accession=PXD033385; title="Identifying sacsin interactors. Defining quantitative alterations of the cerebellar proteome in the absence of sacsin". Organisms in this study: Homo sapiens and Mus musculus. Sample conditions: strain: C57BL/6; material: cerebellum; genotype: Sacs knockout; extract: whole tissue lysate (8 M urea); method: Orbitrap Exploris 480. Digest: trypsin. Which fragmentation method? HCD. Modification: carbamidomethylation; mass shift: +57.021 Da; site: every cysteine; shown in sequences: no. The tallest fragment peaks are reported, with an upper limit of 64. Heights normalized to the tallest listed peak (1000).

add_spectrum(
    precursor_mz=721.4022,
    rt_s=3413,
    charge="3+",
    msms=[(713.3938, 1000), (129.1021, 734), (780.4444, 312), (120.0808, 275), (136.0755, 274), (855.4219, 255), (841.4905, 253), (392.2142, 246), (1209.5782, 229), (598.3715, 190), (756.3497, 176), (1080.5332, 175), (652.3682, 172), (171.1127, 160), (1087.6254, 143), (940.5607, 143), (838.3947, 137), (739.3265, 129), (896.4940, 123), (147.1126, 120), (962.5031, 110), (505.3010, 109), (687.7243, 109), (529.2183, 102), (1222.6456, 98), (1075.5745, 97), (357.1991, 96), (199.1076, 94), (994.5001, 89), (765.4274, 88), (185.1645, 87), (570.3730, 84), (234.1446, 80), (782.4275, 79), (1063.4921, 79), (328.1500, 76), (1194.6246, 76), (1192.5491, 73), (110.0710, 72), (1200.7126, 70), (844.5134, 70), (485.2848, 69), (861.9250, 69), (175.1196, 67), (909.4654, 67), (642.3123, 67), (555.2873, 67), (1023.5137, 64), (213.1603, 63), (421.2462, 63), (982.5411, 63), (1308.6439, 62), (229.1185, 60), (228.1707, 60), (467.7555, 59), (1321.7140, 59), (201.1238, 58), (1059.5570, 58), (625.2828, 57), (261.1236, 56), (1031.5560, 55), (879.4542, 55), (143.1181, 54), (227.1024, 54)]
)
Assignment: TPEFKPYVIFVKPAIQER
Probability correct: 99%
Share of listed intensity explained: 50% | Bond coverage: 11 of 17 | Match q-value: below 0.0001 | Source protein: MAGUK p55 subfamily member 3 (Mpp3, O88910) | Measured neutral mass: 2161.185 Da | Stretches of unproven order: P6-V8, P13-E17
Assigned peaks: immonium F (120.0808) | immonium Y (136.0755) | a_2 (171.1127) | y_1 (175.1196) | int. VI-CO (185.1645) | b_2 (199.1076) | int. VI (213.1603) | int. PE (227.1024) | int. VK (228.1707) | int. PY (261.1236) | b_3 (328.1500) | y_6++ (357.1991) | y_7++ (421.2462) | b_11-H2O++ (652.3682) | y_17+++ (687.7243) | y_6 (713.3938) | b_13-NH3++ (765.4274) | y_13++ (780.4444) | y_7 (841.4905) | y_14++ (844.5134) | y_8 (940.5607) | b_8 (962.5031) | y_16++ (982.5411) | b_9 (1075.5745) | y_9 (1087.6254) | y_10 (1200.7126) | b_10 (1222.6456) | b_11 (1321.7140)